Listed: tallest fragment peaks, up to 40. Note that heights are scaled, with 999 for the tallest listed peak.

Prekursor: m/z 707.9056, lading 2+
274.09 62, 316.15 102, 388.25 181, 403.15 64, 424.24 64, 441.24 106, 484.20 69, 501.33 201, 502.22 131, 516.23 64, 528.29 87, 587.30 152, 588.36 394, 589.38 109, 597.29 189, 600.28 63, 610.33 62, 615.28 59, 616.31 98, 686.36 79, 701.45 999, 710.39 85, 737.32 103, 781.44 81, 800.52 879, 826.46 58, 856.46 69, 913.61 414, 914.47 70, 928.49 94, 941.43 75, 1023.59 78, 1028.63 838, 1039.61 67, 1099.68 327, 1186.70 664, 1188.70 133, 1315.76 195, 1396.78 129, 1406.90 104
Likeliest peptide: VESADLVLSIGAIK
Estimated confidence: confident, 99%
Formula: C63H111N15O21 | Calculated mass: 1413.8079 Da | Mass error: -7.9 ppm | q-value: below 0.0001 | Source protein: Pyruvate decarboxylase (PDIGIT_LOCUS11556, A0A9W4UQC2) | Position in protein: 285-298 | Species: Periconia digitata | Neutral mass: 1413.797 Da | Order not fixed by the main ion series: I10-K14
Fragment assignments: 316.15 (b_3), 484.20 (b_5-H2O), 502.22 (b_5), 588.36 (y_6), 597.29 (b_6-H2O), 701.45 (y_7), 800.52 (y_8), 913.61 (y_9), 914.47 (b_9), 1028.63 (y_10), 1099.68 (y_11), 1186.70 (y_12), 1315.76 (y_13)

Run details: The sample material stems from Periconia digitata. Recorded for this sample: strain: Y3 (CNCM I-4278); material: mycelium. The proteins were cleaved with trypsin. The instrument was timsTOF Pro.